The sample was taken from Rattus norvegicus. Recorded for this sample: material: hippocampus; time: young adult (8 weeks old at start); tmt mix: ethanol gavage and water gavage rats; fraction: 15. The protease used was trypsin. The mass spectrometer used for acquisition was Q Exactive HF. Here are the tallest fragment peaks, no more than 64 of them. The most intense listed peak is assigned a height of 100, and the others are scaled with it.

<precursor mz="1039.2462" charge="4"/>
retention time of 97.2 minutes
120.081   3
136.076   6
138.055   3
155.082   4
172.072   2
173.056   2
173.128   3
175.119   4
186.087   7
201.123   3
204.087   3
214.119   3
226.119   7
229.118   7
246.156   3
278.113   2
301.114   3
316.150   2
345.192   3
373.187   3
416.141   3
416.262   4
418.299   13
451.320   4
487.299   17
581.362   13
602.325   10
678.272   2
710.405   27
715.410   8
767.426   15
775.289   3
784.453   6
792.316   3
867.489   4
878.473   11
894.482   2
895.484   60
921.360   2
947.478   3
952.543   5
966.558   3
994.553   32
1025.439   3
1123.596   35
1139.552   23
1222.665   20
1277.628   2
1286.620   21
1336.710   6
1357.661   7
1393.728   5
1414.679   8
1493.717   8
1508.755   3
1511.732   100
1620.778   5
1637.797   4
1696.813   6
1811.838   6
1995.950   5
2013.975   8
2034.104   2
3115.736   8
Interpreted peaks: y1 +R = 175.119, y2 +A = 246.156, y4 +GL = 416.262, y5 +A = 487.299, y6 +D = 602.325, y7 +L = 715.410, y8 +Y = 878.473, y10 +TC[Carbamidomethyl] = 1139.552, y11 +F = 1286.620, y12 +A = 1357.661, y13 +G = 1414.679, y14 +P = 1511.732, y16 +GQ = 1696.813, y17 +D = 1811.838, b1 +[TMTpro]-I = 418.299, b2 +Y = 581.362, b3 +E = 710.405, b4 +G = 767.426, b5 +Q = 895.484, b6 +V = 994.553, b7 +E = 1123.596, b8 +V = 1222.665, b9 +N = 1336.710, b10 +G = 1393.728, b11 +D = 1508.755, b12 +E = 1637.797, b15 +YNV = 2013.975, y14-H2O = 1493.717, b12-NH3 = 1620.778, b15-H2O = 1995.950, a5 = 867.489, a6 = 966.558, PG internal = 155.082, NG internal = 172.072, GD internal = 173.056, SI-CO internal = 173.128, GQ internal = 186.087, SI internal = 201.123, VN internal = 214.119, QP internal = 226.119, VE internal = 229.118, YN internal = 278.113, DGQ internal = 301.114, VES internal = 316.150, PGAF internal = 373.187, NGDE internal = 416.141, imm(F) = 120.081, imm(Y) = 136.076
Proposed sequence: [TMTpro]-IYEGQVEVNGDEYNVESIDGQPGAFTC[Carbamidomethyl]YLDAGLAR - 0.99
Chemical formula: C175[13C]7H274N44[15N]2O63S
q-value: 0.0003